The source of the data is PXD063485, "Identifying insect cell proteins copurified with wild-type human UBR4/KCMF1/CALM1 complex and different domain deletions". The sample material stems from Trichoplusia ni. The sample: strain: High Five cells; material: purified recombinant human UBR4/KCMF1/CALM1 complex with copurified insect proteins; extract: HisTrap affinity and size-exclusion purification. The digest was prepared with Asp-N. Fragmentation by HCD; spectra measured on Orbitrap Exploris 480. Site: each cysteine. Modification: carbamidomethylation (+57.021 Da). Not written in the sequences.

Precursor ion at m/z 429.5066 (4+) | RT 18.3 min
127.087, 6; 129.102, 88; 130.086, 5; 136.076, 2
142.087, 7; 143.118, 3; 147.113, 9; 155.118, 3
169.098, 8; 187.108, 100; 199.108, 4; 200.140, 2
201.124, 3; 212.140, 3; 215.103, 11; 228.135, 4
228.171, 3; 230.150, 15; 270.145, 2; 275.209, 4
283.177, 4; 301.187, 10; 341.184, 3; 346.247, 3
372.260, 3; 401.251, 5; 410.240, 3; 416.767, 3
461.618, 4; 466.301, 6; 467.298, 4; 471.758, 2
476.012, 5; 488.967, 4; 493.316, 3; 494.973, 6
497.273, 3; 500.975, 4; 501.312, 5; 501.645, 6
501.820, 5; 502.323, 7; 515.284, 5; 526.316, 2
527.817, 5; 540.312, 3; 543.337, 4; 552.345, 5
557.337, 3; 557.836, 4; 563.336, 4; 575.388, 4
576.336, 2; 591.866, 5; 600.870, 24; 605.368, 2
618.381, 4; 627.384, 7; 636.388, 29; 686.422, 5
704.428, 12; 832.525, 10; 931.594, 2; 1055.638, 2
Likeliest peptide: DVTKAPTAVKETKAKK
Confidence: high, 99%
Elemental formula: C75H135N21O24
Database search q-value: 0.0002
Protein: 60S ribosomal protein L13 (LOC113497028, A0A7E5VV98)
Location: 206-221
Identified fragments:
127.087, 6 = ?; 129.102, 88 = y1-H2O; 130.086, 5 = y1-NH3; 136.076, 2 = ?
142.087, 7 = ?; 143.118, 3 = ?; 147.113, 9 = y1; 155.118, 3 = ?
169.098, 8 = internal AP; 187.108, 100 = a2; 199.108, 4 = internal PT; 200.140, 2 = internal KA
201.124, 3 = internal VT; 212.140, 3 = internal TK-H2O; 215.103, 11 = b2; 228.135, 4 = ?
228.171, 3 = internal VK; 230.150, 15 = internal TK; 270.145, 2 = internal APT; 275.209, 4 = y2
283.177, 4 = internal TKA-H2O; 301.187, 10 = internal TKA; 341.184, 3 = internal APTA; 346.247, 3 = y3
372.260, 3 = ?; 401.251, 5 = ?; 410.240, 3 = ?; 416.767, 3 = y7++
461.618, 4 = ?; 466.301, 6 = y8++; 467.298, 4 = y13+++; 471.758, 2 = ?
476.012, 5 = ?; 488.967, 4 = ?; 493.316, 3 = ?; 494.973, 6 = ?
497.273, 3 = b5-H2O; 500.975, 4 = y14+++; 501.312, 5 = y14+++ iso1; 501.645, 6 = y14+++ iso2
501.820, 5 = y9++; 502.323, 7 = ?; 515.284, 5 = b5; 526.316, 2 = ?
527.817, 5 = ?; 540.312, 3 = ?; 543.337, 4 = y10-H2O++; 552.345, 5 = y10++
557.337, 3 = ?; 557.836, 4 = ?; 563.336, 4 = ?; 575.388, 4 = y5
576.336, 2 = ?; 591.866, 5 = y11-H2O++; 600.870, 24 = y11++; 605.368, 2 = ?
618.381, 4 = ?; 627.384, 7 = y12-H2O++; 636.388, 29 = y12++; 686.422, 5 = y6-H2O
704.428, 12 = y6; 832.525, 10 = y7; 931.594, 2 = y8; 1055.638, 2 = ?